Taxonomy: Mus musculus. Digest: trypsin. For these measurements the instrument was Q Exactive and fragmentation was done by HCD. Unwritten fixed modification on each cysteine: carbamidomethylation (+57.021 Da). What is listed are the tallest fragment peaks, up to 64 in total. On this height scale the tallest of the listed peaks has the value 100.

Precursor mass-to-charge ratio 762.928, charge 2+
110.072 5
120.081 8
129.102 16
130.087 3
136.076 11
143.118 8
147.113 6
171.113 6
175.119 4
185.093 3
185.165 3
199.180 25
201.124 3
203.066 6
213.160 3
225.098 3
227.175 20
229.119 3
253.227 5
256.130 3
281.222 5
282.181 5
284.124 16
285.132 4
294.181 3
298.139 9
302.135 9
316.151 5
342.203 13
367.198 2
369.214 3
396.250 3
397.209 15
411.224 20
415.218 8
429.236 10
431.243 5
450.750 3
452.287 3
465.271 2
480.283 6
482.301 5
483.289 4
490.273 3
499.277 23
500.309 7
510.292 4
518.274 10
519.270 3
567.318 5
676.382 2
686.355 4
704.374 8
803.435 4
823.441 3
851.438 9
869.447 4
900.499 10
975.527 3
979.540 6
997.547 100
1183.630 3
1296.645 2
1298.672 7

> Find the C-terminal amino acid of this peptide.
Residue: lysine (K).

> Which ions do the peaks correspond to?
imm. H 110.072; imm. F 120.081; y1-H2O 129.102; y1-NH3 130.087; y1 147.113; a2 199.180; internal IS 201.124; internal DS 203.066; internal SH 225.098; b2 227.175; internal LD 229.119; internal DSV-H2O 284.124; y2 294.181; internal LDS-H2O 298.139; internal DSV 302.135; internal LDS 316.151; b3 342.203; internal PPTA 367.198; b4-H2O 411.224; internal LDSV 415.218; b4 429.236; y3 431.243; y8++ 450.750; internal PPTAI 480.283; y9-H2O++ 490.273; y9++ 499.277; b5-H2O 510.292; y4 518.274; y7 803.435; y8 900.499; y9-H2O 979.540; y9 997.547; y11 1183.630; y12 1298.672

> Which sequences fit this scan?
LLDSVPPTAISHFK (99%)

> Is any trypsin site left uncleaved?
No missed sites.

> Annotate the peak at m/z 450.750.
The signal at m/z 450.750 corresponds to y8++, namely the last 8 residues (PTAISHFK), charge 2+.